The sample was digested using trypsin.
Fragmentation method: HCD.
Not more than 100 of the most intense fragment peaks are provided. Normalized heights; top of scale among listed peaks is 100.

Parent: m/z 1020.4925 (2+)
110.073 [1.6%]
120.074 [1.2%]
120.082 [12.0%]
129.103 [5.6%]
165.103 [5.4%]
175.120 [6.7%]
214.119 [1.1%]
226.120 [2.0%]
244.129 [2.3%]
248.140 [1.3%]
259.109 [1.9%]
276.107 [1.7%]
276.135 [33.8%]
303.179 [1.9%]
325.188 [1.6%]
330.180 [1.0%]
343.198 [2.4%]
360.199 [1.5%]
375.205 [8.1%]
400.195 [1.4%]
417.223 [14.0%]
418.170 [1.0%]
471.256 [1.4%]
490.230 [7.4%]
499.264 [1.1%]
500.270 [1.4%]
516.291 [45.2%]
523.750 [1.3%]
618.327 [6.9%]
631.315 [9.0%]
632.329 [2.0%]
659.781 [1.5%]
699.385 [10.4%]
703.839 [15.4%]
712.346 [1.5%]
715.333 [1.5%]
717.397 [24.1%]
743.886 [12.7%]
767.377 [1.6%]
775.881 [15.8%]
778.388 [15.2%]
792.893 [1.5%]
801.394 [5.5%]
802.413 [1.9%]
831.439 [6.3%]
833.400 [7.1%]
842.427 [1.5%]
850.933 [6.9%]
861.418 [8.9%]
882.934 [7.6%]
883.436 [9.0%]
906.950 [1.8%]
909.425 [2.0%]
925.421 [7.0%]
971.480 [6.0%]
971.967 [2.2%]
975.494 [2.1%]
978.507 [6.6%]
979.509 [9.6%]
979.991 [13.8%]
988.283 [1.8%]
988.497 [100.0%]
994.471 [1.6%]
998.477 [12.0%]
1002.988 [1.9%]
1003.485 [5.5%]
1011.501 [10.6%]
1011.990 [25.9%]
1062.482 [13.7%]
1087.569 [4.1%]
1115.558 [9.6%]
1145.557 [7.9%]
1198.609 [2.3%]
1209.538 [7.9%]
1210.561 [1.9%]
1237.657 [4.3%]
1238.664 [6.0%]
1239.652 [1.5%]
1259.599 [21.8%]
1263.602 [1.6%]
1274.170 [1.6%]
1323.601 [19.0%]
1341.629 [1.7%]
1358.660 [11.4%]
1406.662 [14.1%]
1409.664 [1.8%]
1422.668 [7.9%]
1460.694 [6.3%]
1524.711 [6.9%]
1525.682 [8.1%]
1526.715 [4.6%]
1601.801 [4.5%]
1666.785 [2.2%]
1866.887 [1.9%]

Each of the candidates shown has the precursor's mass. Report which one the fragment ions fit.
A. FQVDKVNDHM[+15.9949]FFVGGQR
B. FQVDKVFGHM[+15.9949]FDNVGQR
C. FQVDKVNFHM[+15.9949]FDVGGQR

Candidate C: FQVDKVNFHM[+15.9949]FDVGGQR.

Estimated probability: 0.99
Matched peaks: imm. H = 110.073; imm. F = 120.082; y1+ = 175.120; int VN = 214.119; int DK = 244.129; a2+ = 248.140; b2-NH3+ = 259.109; b2+ = 276.135; y2+ = 303.179; int VDK = 343.198; y3+ = 360.199; b3+ = 375.205; y4-NH3+ = 400.195; y4+ = 417.223; int QVDK = 471.256; b4+ = 490.230; y5-NH3+ = 499.264; y5+ = 516.291; b5+ = 618.327; y6+ = 631.315; b6-H2O+ = 699.385; b6+ = 717.397; y13-CH4SO++ = 743.886; y13-NH3++ = 767.377; y13++ = 775.881; y7+ = 778.388; y14-CH4SO++ = 801.394; b7+ = 831.439; y14++ = 833.400; y15-CH4SO++ = 850.933; y15++ = 882.934; y15++ M+1 = 883.436; y8+ = 925.421; b8+ = 978.507; precursor-CH4SO++ = 988.497; precursor-H2O++ = 1011.501; precursor-NH3++ = 1011.990; y9+ = 1062.482; a9+ = 1087.569; b9+ = 1115.558; y10-CH4SO+ = 1145.557; b10-CH4SO+ = 1198.609; y10+ = 1209.538; y11-CH4SO+ = 1259.599; y11+ = 1323.601; y12-CH4SO+ = 1358.660; b11+ = 1409.664; y12+ = 1422.668; b12-CH4SO+ = 1460.694; b12+ = 1524.711